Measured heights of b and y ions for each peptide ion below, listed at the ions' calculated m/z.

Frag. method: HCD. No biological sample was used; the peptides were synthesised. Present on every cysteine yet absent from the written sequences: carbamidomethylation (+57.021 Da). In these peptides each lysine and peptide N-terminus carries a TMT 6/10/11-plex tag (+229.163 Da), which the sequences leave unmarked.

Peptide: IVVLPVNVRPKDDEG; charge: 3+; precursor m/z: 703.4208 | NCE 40
peak(343.254, 95) = b1
peak(442.323, 80) = b2
peak(445.227, 2) = y6^2+
peak(523.277, 1) = y7^2+
peak(541.391, 100) = b3
peak(572.812, 4) = y8^2+
peak(610.408, 5) = b9^2+
peak(654.475, 88) = b4
peak(727.894, 26) = y11^2+
peak(751.528, 2) = b5
peak(784.436, 15) = y12^2+
peak(792.394, 2) = y5
peak(833.970, 9) = y13^2+
peak(850.596, 6) = b6
peak(883.504, 15) = y14^2+
peak(889.446, 38) = y6
peak(964.639, 5) = b7
peak(1045.548, 2) = y7
peak(1063.708, 2) = b8
peak(1144.616, 1) = y8
peak(1258.659, 3) = y9
peak(1357.727, 3) = y10
peak(1454.780, 33) = y11
peak(1567.864, 6) = y12
peak(1666.932, 3) = y13

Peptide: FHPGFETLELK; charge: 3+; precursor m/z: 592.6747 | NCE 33
peak(257.652, 3) = b2^2+
peak(306.179, 3) = b3^2+
peak(334.690, 36) = b4^2+
peak(376.276, 64) = y1
peak(377.239, 17) = b1
peak(408.224, 21) = b5^2+
peak(472.745, 51) = b6^2+
peak(489.360, 76) = y2
peak(514.298, 100) = b2
peak(523.269, 39) = b7^2+
peak(579.811, 7) = b8^2+
peak(618.402, 82) = y3
peak(631.863, 10) = y9^2+
peak(644.332, 16) = b9^2+
peak(668.372, 7) = b4
peak(700.874, 2) = b10^2+
peak(731.486, 30) = y4
peak(832.534, 22) = y5
peak(944.483, 5) = b6
peak(961.577, 7) = y6
peak(1045.530, 1) = b7
peak(1108.645, 2) = y7

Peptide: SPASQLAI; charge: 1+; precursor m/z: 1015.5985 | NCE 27
peak(317.202, 50) = b1
peak(444.282, 1) = y4
peak(485.292, 27) = b3
peak(531.314, 1) = y5
peak(572.324, 28) = b4
peak(699.404, 59) = y7
peak(700.383, 77) = b5
peak(813.467, 100) = b6
peak(884.504, 95) = b7

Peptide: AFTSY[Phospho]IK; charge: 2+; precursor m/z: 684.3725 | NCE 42
peak(301.207, 100) = b1
peak(376.276, 71) = y1
peak(448.276, 41) = b2
peak(489.360, 22) = y2
peak(549.323, 20) = b3
peak(636.355, 20) = b4
peak(732.389, 6) = y3
peak(819.422, 9) = y4
peak(879.385, 6) = b5
peak(920.469, 8) = y5
peak(992.469, 4) = b6
peak(1067.538, 5) = y6

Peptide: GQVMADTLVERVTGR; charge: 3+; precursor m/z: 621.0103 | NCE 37
peak(175.119, 16) = y1
peak(232.140, 3) = y2
peak(287.192, 4) = b1
peak(294.682, 18) = y5^2+
peak(333.188, 5) = y3
peak(359.204, 2) = y6^2+
peak(408.738, 3) = y7^2+
peak(415.250, 15) = b2
peak(432.257, 9) = y4
peak(465.280, 3) = y8^2+
peak(514.319, 25) = b3
peak(515.804, 100) = y9^2+
peak(573.317, 2) = y10^2+
peak(588.358, 2) = y5
peak(608.836, 3) = y11^2+
peak(645.359, 15) = b4
peak(674.356, 4) = y12^2+
peak(715.387, 3) = b11^2+
peak(716.396, 6) = b5
peak(717.400, 3) = y6
peak(723.890, 3) = y13^2+
peak(787.920, 2) = y14^2+
peak(831.423, 30) = b6
peak(843.956, 5) = b14^2+
peak(932.471, 6) = b7
peak(1030.600, 2) = y9
peak(1045.555, 3) = b8

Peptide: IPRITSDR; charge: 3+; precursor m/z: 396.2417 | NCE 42
peak(175.119, 88) = y1
peak(290.146, 6) = y2
peak(298.708, 12) = b3^2+
peak(343.254, 100) = b1
peak(355.250, 1) = b4^2+
peak(377.178, 18) = y3
peak(422.735, 24) = y7^2+
peak(478.226, 42) = y4
peak(506.803, 5) = b7^2+
peak(591.310, 23) = y5

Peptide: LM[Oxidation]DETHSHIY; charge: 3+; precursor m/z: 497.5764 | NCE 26
peak(182.081, 24) = y1
peak(295.165, 14) = y2
peak(328.661, 5) = y5^2+
peak(343.254, 3) = b1
peak(379.185, 7) = y6^2+
peak(432.224, 3) = y3
peak(443.706, 3) = y7^2+
peak(486.737, 7) = b6^2+
peak(490.290, 5) = b2
peak(519.256, 8) = y4
peak(530.253, 13) = b7^2+
peak(598.782, 100) = b8^2+
peak(605.317, 21) = b3
peak(655.324, 22) = b9^2+
peak(656.315, 10) = y5
peak(734.359, 13) = b4
peak(757.363, 6) = y6
peak(835.407, 10) = b5
peak(972.466, 7) = b6
peak(1059.498, 15) = b7

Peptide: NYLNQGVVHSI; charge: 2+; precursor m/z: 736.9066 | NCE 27
peak(110.071, 40) = imm H
peak(356.193, 80) = y3
peak(455.261, 20) = y4
peak(627.843, 100) = b9^2+
peak(671.359, 80) = b10^2+
peak(1018.552, 40) = b7
peak(1117.620, 60) = b8

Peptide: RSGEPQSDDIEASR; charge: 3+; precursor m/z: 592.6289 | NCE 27
peak(175.119, 12) = y1
peak(330.187, 97) = b4^2+
peak(333.188, 25) = y3
peak(378.714, 6) = b5^2+
peak(442.743, 19) = b6^2+
peak(462.231, 9) = y4
peak(486.259, 9) = b7^2+
peak(543.773, 53) = b8^2+
peak(559.260, 22) = y10^2+
peak(575.315, 38) = y5
peak(601.286, 100) = b9^2+
peak(657.828, 9) = b10^2+
peak(659.367, 6) = b4
peak(690.342, 22) = y6
peak(722.349, 44) = b11^2+
peak(757.868, 12) = b12^2+
peak(801.384, 12) = b13^2+
peak(805.369, 6) = y7
peak(892.401, 16) = y8
peak(1117.512, 19) = y10

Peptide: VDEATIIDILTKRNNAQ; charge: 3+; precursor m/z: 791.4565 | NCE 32
peak(329.239, 17) = b1
peak(444.266, 27) = b2
peak(480.283, 3) = y6^2+
peak(530.807, 7) = y7^2+
peak(573.308, 8) = b3
peak(587.349, 8) = y8^2+
peak(602.300, 7) = y5
peak(643.891, 100) = y9^2+
peak(701.404, 7) = y10^2+
peak(745.393, 15) = b5
peak(757.946, 6) = y11^2+
peak(814.488, 3) = y12^2+
peak(858.477, 13) = b6
peak(865.012, 5) = y13^2+
peak(886.034, 6) = b12^2+
peak(900.531, 6) = y14^2+
peak(959.558, 4) = y6
peak(965.052, 13) = y15^2+
peak(971.561, 4) = b7
peak(1022.565, 10) = y16^2+
peak(1060.606, 7) = y7
peak(1086.588, 26) = b8
peak(1173.690, 4) = y8
peak(1286.774, 2) = y9
peak(1401.801, 2) = y10

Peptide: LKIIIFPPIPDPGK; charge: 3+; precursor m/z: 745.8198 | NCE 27
peak(265.679, 8) = y3^2+
peak(371.718, 21) = y5^2+
peak(376.276, 2) = y1
peak(407.302, 3) = b3^2+
peak(463.844, 11) = b4^2+
peak(520.386, 23) = b5^2+
peak(525.313, 94) = y8^2+
peak(530.350, 42) = y3
peak(593.920, 100) = b6^2+
peak(598.847, 6) = y9^2+
peak(642.446, 24) = b7^2+
peak(645.377, 2) = y4
peak(690.973, 2) = b8^2+
peak(742.430, 48) = y5
peak(747.515, 55) = b9^2+
peak(853.555, 12) = b11^2+
peak(855.514, 2) = y6
peak(926.680, 2) = b4
peak(952.567, 11) = y7
peak(1039.764, 6) = b5
peak(1049.619, 14) = y8
peak(1186.833, 20) = b6
peak(1494.022, 2) = b9

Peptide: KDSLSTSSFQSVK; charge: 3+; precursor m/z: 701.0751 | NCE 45
peak(294.218, 5) = b1^2+
peak(351.731, 100) = b2^2+
peak(376.276, 87) = y1
peak(395.247, 42) = b3^2+
peak(451.789, 21) = b4^2+
peak(475.344, 32) = y2
peak(495.305, 31) = b5^2+
peak(545.829, 16) = b6^2+
peak(562.376, 54) = y3
peak(587.428, 9) = b1
peak(589.345, 15) = b7^2+
peak(632.861, 8) = b8^2+
peak(690.435, 16) = y4
peak(702.455, 26) = b2
peak(706.395, 1) = b9^2+
peak(770.425, 2) = b10^2+
peak(789.487, 14) = b3
peak(837.503, 6) = y5
peak(902.571, 9) = b4
peak(924.535, 5) = y6
peak(989.603, 7) = b5
peak(1011.567, 3) = y7
peak(1090.651, 3) = b6
peak(1112.615, 1) = y8
peak(1177.683, 3) = b7
peak(1199.647, 2) = y9
peak(1264.715, 2) = b8